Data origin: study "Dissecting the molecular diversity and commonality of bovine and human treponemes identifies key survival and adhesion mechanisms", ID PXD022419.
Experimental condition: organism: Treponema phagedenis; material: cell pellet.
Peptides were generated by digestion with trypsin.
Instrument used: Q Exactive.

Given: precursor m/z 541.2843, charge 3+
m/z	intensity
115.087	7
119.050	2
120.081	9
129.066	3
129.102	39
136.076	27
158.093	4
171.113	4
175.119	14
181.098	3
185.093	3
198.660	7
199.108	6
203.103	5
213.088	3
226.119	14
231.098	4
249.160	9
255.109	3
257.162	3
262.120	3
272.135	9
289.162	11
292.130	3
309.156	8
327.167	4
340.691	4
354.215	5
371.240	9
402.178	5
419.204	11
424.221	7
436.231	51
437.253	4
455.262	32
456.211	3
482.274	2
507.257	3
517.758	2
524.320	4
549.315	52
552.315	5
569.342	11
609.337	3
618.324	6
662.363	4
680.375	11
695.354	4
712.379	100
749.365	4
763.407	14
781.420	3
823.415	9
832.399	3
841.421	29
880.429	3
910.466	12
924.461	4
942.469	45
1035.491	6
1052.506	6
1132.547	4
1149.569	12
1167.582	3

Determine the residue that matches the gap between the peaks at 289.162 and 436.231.
A residue mass of 147.068, that of phenylalanine (F), matches the observed gap of 147.069.

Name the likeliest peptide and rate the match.
AGKPTPQTEYIFNR [high]

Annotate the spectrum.
* 120.081 = F immonium
* 129.066 = b2
* 136.076 = Y immonium
* 158.093 = y1-NH3
* 171.113 = PT-CO internal
* 175.119 = y1
* 181.098 = PT-H2O internal
* 199.108 = PT internal
* 203.103 = TE-CO internal
* 213.088 = TE-H2O internal
* 226.119 = PQ internal
* 231.098 = TE internal
* 257.162 = b3
* 262.120 = FN internal
* 272.135 = y2-NH3
* 289.162 = y2
* 309.156 = TPQ-H2O internal
* 327.167 = TPQ internal
* 340.691 = b7 2+
* 354.215 = b4
* 419.204 = y3-NH3
* 424.221 = YIF internal
* 436.231 = y3
* 437.253 = b5-H2O
* 455.262 = b5
* 456.211 = PQTE internal
* 524.320 = a6
* 549.315 = y4
* 552.315 = b6
* 662.363 = b7-H2O
* 680.375 = b7
* 695.354 = y5-NH3
* 712.379 = y5
* 763.407 = b8-H2O
* 781.420 = b8
* 823.415 = y6-H2O
* 841.421 = y6
* 910.466 = b9
* 924.461 = y7-H2O
* 942.469 = y7
* 1149.569 = y9-H2O
* 1167.582 = y9

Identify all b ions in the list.
b2, b3, b4, b5, b6, b7, b8 and b9.

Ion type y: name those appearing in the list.
y1, y2, y3, y4, y5, y6, y7 and y9.